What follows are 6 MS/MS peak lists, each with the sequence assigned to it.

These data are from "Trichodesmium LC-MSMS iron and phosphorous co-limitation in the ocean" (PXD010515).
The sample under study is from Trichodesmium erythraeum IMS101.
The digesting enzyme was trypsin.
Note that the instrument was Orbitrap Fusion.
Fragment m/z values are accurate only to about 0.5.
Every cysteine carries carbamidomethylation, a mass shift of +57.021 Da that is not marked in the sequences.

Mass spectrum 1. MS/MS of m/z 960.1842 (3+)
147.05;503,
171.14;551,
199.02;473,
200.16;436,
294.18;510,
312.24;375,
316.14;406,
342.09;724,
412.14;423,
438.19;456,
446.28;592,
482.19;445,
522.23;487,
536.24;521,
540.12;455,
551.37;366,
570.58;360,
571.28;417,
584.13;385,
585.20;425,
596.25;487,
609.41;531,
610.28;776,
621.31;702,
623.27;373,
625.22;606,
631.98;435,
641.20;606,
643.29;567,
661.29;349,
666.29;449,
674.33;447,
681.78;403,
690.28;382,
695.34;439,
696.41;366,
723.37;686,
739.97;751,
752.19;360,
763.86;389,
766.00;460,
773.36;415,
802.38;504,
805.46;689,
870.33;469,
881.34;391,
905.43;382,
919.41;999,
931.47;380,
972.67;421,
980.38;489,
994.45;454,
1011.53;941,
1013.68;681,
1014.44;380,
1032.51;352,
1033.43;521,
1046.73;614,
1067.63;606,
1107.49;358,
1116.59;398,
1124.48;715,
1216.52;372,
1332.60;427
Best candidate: GLAQIQEPSSIPTLINALLNDEDTVVK (prob. 90%)
Source protein: PBS lyase HEAT-like repeat (Tery_0987, Q117F7); Position in protein: 90-116; Observed mass: 2877.531 Da
Fragment annotation: y8 919.41, b10 1011.53, b11 1124.48, y7 805.46, y4 446.28, b2 171.14, y1 147.05, y6 690.28, y11 1216.52, y9 1032.51

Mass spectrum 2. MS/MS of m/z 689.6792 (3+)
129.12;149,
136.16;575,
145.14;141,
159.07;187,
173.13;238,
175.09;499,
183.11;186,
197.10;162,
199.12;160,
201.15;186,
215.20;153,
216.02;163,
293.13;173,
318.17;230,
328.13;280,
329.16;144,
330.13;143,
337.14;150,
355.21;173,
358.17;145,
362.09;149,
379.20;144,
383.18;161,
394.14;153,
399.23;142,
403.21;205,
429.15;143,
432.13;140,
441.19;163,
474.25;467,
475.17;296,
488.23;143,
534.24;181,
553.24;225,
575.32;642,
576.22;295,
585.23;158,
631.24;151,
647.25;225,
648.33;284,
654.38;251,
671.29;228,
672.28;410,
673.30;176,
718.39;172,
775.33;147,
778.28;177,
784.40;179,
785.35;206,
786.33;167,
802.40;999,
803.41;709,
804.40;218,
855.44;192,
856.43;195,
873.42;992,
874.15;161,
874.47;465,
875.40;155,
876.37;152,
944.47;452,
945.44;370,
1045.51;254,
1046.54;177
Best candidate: ATYESILDETAAINTALDR (prob. 99%)
Source protein: Cyanophycin synthetase (Tery_1965, Q113V7); Position in protein: 834-852; Observed mass: 2066.016 Da
Fragment annotation: y7 802.40, y8 873.42, y5 575.32, Imm-Y 136.16, y1 175.09, y4 474.25, y9 944.47, y6-NH3 672.28, y5 13C 576.22, y10 1045.51, b2 173.13, y6-H2O 671.29, b10-H2O^2+ 553.24, b6-H2O 647.25, y7-NH3 785.35, y3 403.21, y8-NH3 856.43, y8-H2O 855.44, b5-H2O 534.24, y7-H2O 784.40, b7 778.28, y10 13C 1046.54, y6-NH3 13C 673.30, a2 145.14

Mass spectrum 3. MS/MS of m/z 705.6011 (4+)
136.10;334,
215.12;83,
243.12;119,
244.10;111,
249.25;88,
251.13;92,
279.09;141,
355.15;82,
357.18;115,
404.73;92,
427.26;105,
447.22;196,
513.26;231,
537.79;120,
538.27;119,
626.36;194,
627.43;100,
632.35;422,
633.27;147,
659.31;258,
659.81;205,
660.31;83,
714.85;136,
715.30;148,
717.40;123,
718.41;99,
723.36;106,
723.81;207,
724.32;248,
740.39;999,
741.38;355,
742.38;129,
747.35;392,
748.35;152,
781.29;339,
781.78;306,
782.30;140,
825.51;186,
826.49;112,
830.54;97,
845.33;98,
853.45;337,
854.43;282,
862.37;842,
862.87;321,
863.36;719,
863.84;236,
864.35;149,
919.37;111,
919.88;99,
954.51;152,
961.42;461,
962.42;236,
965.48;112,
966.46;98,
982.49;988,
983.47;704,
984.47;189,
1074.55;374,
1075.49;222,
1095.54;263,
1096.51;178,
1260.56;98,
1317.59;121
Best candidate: LRQDLNLEIYDEGGELVDDGKNTGR (prob. 99%)
Source protein: Peptidase-like (Tery_1891, Q114C7); Position in protein: 489-513; Observed mass: 2818.375 Da
Fragment annotation: b6 740.39, b8 982.49, y8 862.37, b8 13C 983.47, y9 961.42, y6 632.35, y7 747.35, y10 1074.55, b6 13C 741.38, y15^2+ 781.29, b7 853.45, Imm-Y 136.10, y16^2+ 862.87, b9 1095.54, y13^2+ 659.31, y14^2+ 724.32, y9 13C 962.42, b4 513.26, y10 13C 1075.49, y4 447.22, b5 626.36, a7 825.51, b9 13C 1096.51, y7 13C 748.35, a8 954.51, y6 13C 633.27, y14-H2O^2+ 714.85, y13 1317.59, y10^2+ 537.79, b8-NH3 965.48, y17^2+ 919.37, b6-NH3 723.36, b7^2+ 427.26, b5 13C 627.43, y8-NH3 845.33, y12 1260.56, y2-NH3 215.12

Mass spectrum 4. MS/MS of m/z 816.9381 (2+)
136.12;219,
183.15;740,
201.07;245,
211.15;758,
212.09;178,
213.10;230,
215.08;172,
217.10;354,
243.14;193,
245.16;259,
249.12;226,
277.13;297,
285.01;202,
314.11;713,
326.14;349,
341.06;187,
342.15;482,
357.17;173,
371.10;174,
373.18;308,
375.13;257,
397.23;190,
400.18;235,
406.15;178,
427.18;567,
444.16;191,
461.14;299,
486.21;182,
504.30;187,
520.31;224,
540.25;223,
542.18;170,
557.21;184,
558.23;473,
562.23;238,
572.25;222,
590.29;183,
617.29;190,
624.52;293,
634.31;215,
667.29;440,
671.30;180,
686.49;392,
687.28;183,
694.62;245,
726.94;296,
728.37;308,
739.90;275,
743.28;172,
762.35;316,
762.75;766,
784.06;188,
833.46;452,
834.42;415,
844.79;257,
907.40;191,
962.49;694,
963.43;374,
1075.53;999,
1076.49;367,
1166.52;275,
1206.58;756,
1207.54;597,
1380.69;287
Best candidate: TDPIMIEAQNFIIK (prob. 99%)
Source protein: Squalene-hopene cyclase (Tery_0727, Q118B5); Position in protein: 102-115; Observed mass: 1631.862 Da
Fragment annotation: y9 1075.53, y10 1206.58, b3 314.11, y8 962.49, y10 13C 1207.54, b4 427.18, b5 558.23, y7 833.46, y8 13C 963.43, y9 13C 1076.49, b2 217.10, y6 762.35, y3 373.18, y4 520.31, b5-H2O 540.25, y5 634.31, y2-NH3 243.14, y5-NH3 617.29, b6 671.30

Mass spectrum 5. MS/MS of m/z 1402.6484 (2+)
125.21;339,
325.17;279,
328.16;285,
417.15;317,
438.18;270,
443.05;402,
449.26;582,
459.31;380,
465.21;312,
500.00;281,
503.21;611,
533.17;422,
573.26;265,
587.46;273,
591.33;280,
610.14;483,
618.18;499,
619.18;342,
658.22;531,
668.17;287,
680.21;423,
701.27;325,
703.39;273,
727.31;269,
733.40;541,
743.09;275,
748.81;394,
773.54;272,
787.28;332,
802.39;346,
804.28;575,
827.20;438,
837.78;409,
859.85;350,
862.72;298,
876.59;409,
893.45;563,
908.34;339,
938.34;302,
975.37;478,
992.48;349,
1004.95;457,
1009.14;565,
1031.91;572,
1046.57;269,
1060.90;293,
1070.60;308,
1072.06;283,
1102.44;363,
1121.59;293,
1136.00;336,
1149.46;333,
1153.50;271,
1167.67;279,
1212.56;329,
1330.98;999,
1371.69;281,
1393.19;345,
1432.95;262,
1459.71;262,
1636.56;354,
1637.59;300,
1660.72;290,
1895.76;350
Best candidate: VTFTPETDFAGPSSISYTVADDNNQK (prob. 90%)
Source protein: Hemolysin-type calcium-binding region (Tery_3470, Q10YW4); Observed mass: 2803.282 Da
Fragment annotation: y4 503.21, b4 449.26, y7 804.28, y6 733.40, y5 618.18, y10 1167.67

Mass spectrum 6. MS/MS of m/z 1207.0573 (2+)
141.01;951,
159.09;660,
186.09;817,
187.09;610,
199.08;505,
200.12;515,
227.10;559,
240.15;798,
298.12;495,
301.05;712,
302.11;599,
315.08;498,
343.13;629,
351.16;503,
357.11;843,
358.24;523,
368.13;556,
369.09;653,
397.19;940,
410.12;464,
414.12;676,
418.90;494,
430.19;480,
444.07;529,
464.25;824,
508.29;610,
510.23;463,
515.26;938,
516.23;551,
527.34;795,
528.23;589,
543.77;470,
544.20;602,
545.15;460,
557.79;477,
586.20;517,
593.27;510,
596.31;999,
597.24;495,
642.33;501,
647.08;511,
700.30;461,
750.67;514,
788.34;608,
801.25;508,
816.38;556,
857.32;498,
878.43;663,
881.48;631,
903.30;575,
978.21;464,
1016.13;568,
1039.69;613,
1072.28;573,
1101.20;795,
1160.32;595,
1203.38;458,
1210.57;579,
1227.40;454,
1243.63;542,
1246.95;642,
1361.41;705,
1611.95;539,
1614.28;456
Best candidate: NADLLIYDATYTNEEYYDVK (prob. 90%)
Source protein: Beta-lactamase-like (Tery_4637, Q10VW5); Position in protein: 216-235; Observed mass: 2412.100 Da
Fragment annotation: b4-NH3 397.19, b2 186.09, b5 527.34, b3 301.05, b4 414.12, y9 1160.32, y6 816.38, b5-NH3 510.23